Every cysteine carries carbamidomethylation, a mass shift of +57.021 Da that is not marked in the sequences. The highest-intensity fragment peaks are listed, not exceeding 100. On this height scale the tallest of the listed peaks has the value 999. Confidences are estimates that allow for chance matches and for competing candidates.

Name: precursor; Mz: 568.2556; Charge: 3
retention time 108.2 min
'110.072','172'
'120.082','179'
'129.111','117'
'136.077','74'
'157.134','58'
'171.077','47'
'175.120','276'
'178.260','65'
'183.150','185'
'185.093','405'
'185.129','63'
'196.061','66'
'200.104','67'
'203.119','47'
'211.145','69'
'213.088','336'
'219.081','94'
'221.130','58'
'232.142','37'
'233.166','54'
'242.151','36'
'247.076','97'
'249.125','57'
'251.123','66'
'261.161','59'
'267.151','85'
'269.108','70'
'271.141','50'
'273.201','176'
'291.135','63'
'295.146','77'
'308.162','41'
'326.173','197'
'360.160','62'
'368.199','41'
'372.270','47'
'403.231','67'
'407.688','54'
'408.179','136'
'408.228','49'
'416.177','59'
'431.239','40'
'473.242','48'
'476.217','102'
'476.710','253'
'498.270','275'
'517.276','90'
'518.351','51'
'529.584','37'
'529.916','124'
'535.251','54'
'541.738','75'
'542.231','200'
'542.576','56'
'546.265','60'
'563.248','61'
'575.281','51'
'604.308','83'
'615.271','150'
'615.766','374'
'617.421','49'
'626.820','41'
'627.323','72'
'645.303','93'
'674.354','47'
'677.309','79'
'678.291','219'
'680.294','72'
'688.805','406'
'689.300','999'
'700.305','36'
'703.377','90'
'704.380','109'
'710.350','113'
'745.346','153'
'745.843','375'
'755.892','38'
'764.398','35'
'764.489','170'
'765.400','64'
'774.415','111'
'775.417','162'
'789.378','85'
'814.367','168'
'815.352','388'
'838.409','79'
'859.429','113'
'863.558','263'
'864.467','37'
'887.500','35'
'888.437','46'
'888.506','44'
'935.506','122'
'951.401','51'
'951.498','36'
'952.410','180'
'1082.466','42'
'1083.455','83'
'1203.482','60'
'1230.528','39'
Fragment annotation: 175.120: y1 +R, 403.231: y3 +ID, 678.291: y5 +CN[+0.9840], 815.352: y6 +H, 408.179: y6++, 952.410: y7 +H, 476.710: y7++, 1083.455: y8 +M, 542.231: y8++, 1230.528: y9 +F, 615.766: y9++, 689.300: y10++ +F, 745.843: y11++ +I, 529.916: y12+++ +P, 213.088: b2 +DP, 326.173: b3 +I, 473.242: b4 +F, 251.123: y4-NH3++, 680.294: y10-H2O++, 308.162: b3-H2O, 185.093: a2, 183.150: PI-CO internal, 211.145: PI internal, 233.166: IF-CO internal, 261.161: IF internal, 267.151: FF-CO internal, 269.108: MH internal, 295.146: FF internal, 408.228: IFF internal, 416.177: FMH internal, 563.248: FFMH internal, 110.072: imm(H), 120.082: imm(F)
Possible identities:
1. DPIFFMHHCN[+0.9840]IDR | moderate, 75%

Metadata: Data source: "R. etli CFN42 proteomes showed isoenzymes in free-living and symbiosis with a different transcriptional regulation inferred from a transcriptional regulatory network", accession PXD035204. Organism(s): Rhizobium etli CFN 42. For digestion, trypsin was used. Acquired on LTQ with HCD.